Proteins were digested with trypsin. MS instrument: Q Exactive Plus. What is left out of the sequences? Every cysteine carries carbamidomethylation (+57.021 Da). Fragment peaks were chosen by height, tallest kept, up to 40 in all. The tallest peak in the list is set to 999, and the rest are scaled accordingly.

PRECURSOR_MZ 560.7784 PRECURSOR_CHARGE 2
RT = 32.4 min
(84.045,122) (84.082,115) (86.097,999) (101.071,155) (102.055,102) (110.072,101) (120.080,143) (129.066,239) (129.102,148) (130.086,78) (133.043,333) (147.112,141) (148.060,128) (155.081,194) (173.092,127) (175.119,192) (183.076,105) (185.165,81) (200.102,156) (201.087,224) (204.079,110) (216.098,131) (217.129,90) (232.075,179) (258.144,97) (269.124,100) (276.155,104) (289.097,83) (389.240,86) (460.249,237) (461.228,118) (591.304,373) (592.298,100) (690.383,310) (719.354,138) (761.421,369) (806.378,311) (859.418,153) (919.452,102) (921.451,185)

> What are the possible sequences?
#1 AGACAVMALEK (99%)

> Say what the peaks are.
86.097 L/I immonium
761.421 y7
133.043 C(cam) immonium
690.383 y6
129.066 b2
921.451 y8
232.075 int. AC
200.102 b3
101.071 a2
129.102 y1-H2O
147.112 y1
84.045 E-H2O immonium
461.228 y8++
84.082 K-NH3 immonium
204.079 int. AC-CO
276.155 y2
102.055 E immonium
258.144 y2-H2O
389.240 y3
289.097 int. GAC
130.086 y1-NH3

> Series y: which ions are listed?
y1, y2, y3, y6, y7 and y8.